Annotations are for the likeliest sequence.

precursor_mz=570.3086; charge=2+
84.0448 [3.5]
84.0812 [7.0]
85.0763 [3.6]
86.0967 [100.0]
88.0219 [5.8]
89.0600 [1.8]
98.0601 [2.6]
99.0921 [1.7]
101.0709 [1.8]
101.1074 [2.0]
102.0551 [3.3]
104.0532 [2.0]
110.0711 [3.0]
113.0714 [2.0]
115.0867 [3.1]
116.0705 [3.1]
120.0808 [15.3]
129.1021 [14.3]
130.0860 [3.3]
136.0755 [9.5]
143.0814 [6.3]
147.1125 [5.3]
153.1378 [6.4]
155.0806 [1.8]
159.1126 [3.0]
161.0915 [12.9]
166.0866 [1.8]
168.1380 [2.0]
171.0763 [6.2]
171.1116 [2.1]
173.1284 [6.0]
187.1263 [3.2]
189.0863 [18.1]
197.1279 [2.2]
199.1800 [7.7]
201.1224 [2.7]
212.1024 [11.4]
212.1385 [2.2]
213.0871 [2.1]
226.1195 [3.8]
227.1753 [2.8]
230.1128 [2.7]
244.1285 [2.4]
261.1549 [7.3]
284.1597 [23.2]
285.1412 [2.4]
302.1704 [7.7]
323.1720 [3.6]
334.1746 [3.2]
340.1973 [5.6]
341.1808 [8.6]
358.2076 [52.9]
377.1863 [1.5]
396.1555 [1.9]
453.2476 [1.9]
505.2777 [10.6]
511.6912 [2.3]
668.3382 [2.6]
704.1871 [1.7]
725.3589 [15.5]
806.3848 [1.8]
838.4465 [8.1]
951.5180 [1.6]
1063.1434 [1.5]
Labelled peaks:
147.1125,y1 +K
261.1549,y2 +N
358.2076,y3 +P
505.2777,y4 +F
668.3382,y5 +Y
725.3589,y6 +G
838.4465,y7 +L
189.0863,b2 +TS
302.1704,b3 +L
129.1021,y1-H2O
130.0860,y1-NH3
244.1285,y2-NH3
340.1973,y3-H2O
341.1808,y3-NH3
171.0763,b2-H2O
284.1597,b3-H2O
161.0915,a2
171.1116,int LG
173.1284,int SL-CO
199.1800,int LL-CO
201.1224,int SL
212.1024,int PN
227.1753,int LL
334.1746,int LGY
84.0812,imm K-NH3
86.0967,imm L/I
101.1074,imm K
120.0808,imm F
136.0755,imm Y
Best hit: TSLLGYFPNK - 99%
Backbone bonds with an ion: 8 of 9 | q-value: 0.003 | Species: Homo sapiens | Stretches of unproven order: T1-S2

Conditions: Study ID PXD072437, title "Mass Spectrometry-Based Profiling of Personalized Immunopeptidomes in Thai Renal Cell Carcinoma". The sample comes from Homo sapiens. Tissue pulverised and lysed; HLA class I complexes immunopurified with W6/32 antibody on Protein G; peptides eluted in 10% acetic acid; offline RP-HPLC into 11 pooled fractions; nano LC-MS/MS on Q Exactive, label-free. Sample details: material: kidney tumour tissue; clinical group: renal cell carcinoma; extract: HLA class I immunopeptides (W6/32 immunoprecipitation); fraction: 5. Digestion protocol: none (no protease). Acquisition instrument: Q Exactive HF.